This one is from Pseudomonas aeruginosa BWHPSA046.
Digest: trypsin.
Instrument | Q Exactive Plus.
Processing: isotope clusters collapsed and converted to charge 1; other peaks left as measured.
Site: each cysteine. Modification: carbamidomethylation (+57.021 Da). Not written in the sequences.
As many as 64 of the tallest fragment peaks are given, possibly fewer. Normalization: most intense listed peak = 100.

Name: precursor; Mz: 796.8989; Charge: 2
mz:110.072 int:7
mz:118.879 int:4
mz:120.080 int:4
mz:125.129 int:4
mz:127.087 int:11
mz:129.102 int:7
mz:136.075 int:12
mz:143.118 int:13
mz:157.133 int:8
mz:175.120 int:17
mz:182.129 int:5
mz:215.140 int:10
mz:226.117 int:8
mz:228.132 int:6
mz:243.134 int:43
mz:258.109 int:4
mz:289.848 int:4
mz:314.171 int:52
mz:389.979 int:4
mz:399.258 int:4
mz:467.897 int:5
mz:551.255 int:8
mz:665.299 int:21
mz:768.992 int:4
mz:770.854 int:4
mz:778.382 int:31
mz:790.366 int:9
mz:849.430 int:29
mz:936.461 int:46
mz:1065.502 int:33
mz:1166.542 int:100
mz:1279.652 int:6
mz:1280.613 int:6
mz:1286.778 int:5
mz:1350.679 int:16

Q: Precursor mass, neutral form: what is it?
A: 1591.783 Da, i.e. (m/z − 1.00728) × 2.

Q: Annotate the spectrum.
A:
* 175.120 = y1 +R
* 551.255 = y4 +FND
* 665.299 = y5 +N
* 778.382 = y6 +L
* 849.430 = y7 +A
* 936.461 = y8 +S
* 1065.502 = y9 +E
* 1166.542 = y10 +T
* 1279.652 = y11 +I
* 1350.679 = y12 +A
* 243.134 = b2 +LE
* 314.171 = b3 +A
* 215.140 = a2
* 120.080 = imm F

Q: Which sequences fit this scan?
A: LEAITESALNFNDR (confidence 0.99)

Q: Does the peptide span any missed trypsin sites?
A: Count: 0.

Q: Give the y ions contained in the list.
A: y1, y4, y5, y6, y7, y8, y9, y10, y11 and y12.

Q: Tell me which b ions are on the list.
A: b2 and b3.

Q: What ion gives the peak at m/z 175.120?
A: Ion: y1. m/z: 175.120. Corresponds to the last residue (R), charge 1+.